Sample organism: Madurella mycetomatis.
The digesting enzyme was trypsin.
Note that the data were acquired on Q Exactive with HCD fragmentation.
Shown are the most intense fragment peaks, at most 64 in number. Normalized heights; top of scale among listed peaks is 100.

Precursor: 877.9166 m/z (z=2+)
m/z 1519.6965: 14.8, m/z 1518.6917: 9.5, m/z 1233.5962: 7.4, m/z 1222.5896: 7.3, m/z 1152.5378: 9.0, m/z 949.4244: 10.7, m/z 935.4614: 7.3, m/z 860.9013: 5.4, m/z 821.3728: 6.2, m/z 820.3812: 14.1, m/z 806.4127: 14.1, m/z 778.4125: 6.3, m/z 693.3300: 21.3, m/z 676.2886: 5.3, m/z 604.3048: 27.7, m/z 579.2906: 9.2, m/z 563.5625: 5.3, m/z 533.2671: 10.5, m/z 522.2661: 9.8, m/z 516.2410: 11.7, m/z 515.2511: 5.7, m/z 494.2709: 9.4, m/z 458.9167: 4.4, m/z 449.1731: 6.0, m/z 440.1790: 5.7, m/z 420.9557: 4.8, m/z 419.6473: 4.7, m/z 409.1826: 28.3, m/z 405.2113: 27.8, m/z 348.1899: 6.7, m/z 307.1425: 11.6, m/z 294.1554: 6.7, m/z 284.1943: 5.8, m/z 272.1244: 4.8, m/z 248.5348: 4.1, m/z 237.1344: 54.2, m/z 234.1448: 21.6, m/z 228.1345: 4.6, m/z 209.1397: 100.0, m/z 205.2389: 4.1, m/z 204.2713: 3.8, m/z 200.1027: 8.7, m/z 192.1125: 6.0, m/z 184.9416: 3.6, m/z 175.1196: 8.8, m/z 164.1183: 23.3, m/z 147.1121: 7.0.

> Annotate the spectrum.
147.1121 (y1) | 234.1448 (y2) | 348.1899 (y3) | 405.2113 (y4) | 533.2671 (y5) | 604.3048 (y6) | 820.3812 (y8) | 949.4244 (y9) | 1518.6917 (y15) | 237.1344 (b2) | 294.1554 (b3) | 409.1826 (b4) | 522.2661 (b5) | 579.2906 (b6) | 693.3300 (b7) | 806.4127 (b8) | 935.4614 (b9) | 1222.5896 (b12) | 515.2511 (y5-H2O) | 516.2410 (y5-NH3) | 209.1397 (a2) | 494.2709 (a5) | 200.1027 (int. AQ) | 228.1345 (int. NI) | 272.1244 (int. VGD) | 1519.6965 (y15 13C)

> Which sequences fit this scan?
HVGDLGNIETDAQGNSK
Probability correct: 99%

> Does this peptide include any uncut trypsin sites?
None.

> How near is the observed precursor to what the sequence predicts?
The error is -2.5 ppm relative to the theoretical m/z of 877.9188.

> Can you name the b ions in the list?
b2, b3, b4, b5, b6, b7, b8, b9 and b12.